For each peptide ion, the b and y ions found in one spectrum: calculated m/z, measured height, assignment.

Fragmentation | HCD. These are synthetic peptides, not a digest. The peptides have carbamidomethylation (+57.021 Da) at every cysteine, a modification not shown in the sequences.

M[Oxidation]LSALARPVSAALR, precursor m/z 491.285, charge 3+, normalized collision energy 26
175.119 10 y1
261.127 120 b2
348.159 30 b3
435.269 20 y8++
470.788 150 y9++
517.309 20 y5
527.330 130 y10++
562.849 220 y11++
606.365 999 y12++
662.907 120 y13++
713.430 30 y7

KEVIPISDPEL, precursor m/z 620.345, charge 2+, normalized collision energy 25
132.102 110 y1
258.145 100 b2
261.145 10 y2
357.213 70 b3
358.197 549 y3
441.750 20 b8++
470.297 999 b4
473.224 90 y4
490.277 90 b9++
554.798 70 b10++
560.256 70 y5
567.350 40 b5
673.340 20 y6
680.434 190 b6
767.466 90 b7
770.393 909 y7
882.493 460 b8
883.477 160 y8
979.546 10 b9
1108.589 200 b10

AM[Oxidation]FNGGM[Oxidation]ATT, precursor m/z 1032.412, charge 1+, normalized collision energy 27
219.080 629 b2
366.148 260 b3
480.191 350 b4
537.213 300 b5
594.234 470 b6
667.272 589 y7
741.269 659 b7
812.307 529 b8
814.340 999 y8
913.354 799 b9